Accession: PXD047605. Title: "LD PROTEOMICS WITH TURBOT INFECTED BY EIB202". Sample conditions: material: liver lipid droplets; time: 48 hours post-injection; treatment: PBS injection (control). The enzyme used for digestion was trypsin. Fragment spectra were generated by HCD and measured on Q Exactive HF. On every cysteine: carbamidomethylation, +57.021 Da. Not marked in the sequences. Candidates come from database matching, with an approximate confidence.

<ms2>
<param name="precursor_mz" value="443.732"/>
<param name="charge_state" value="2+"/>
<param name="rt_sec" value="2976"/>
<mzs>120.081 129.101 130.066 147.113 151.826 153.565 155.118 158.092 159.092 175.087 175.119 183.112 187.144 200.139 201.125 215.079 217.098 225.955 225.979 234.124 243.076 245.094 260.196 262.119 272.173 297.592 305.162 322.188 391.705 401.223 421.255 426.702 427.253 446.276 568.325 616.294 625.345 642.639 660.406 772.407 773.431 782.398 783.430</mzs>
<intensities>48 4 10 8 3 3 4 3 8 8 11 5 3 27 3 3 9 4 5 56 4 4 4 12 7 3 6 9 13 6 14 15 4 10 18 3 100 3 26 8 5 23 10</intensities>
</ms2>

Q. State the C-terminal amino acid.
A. R, that is, arginine.

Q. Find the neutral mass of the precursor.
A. In daltons, 885.449, from (m/z − 1.00728) × 2.

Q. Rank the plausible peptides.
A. NFGFVFR [99%]

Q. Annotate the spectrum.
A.
y5 625.345
a2 234.124
imm F 120.081
y4 568.325
y3 421.255
b2 262.119
y1 175.119
y2 322.188
y6 772.407
y2-NH3 305.162
b2-NH3 245.094
y1-NH3 158.092

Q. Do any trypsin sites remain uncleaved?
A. It has none.